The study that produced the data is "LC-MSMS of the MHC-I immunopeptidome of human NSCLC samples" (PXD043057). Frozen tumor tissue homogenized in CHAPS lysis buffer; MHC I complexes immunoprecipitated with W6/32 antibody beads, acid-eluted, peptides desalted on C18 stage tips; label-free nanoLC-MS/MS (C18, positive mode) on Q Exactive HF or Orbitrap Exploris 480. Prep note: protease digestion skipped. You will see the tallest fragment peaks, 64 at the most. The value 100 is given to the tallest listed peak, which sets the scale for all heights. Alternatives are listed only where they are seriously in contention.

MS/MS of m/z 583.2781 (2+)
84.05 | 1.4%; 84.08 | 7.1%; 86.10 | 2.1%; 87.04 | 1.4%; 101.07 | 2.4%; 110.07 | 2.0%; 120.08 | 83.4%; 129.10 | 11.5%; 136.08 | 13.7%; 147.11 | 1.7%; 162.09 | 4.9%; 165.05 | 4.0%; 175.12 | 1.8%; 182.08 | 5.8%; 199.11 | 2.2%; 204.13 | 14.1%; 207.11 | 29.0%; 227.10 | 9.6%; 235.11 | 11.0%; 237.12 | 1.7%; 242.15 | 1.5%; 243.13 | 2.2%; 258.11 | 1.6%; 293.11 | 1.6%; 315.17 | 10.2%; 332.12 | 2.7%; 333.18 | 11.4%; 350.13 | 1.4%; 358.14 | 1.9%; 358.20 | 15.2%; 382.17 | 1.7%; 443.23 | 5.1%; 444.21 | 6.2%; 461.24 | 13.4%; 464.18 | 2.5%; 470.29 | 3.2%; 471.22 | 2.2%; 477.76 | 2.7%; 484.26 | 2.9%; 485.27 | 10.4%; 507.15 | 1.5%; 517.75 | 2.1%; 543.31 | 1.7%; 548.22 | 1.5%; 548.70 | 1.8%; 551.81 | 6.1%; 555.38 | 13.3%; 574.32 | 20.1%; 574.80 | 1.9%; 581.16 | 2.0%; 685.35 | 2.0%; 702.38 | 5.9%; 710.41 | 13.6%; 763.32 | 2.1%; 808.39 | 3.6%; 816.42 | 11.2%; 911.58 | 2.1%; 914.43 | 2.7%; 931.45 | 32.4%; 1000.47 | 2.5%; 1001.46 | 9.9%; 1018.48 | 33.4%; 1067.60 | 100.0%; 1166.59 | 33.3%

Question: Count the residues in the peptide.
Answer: The peptide has 10 residues.

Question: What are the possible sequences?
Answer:
1. FSDNQLQEGK (secure, 99%)

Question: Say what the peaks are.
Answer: 120.08 (immonium F) | 1018.48 (y9) | 931.45 (y8) | 207.11 (a2) | 574.32 (y5) | 204.13 (y2) | 461.24 (y4) | 129.10 (y1-H2O) | 333.18 (y3) | 816.42 (y7) | 235.11 (b2) | 315.17 (y3-H2O) | 1001.46 (y9-NH3) | 84.08 (immonium K-NH3) | 444.21 (y4-NH3) | 702.38 (y6) | 443.23 (y4-H2O) | 484.26 (internal-NQLQ) | 332.12 (b3-H2O) | 914.43 (y8-NH3) | 464.18 (b4) | 1000.47 (y9-H2O) | 101.07 (immonium Q) | 471.22 (internal-DNQL) | 86.10 (immonium L/I) | 685.35 (y6-NH3) | 358.14 (internal-DNQ) | 147.11 (y1) | 258.11 (internal-QE) | 242.15 (internal-QL) | 350.13 (b3) | 84.05 (immonium E-H2O)

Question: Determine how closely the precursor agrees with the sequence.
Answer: By calculation the m/z is 583.2778, which means an error of +0.5 ppm.

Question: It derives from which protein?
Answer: Transgelin-2 (TAGLN2, P37802), residues 162 to 171.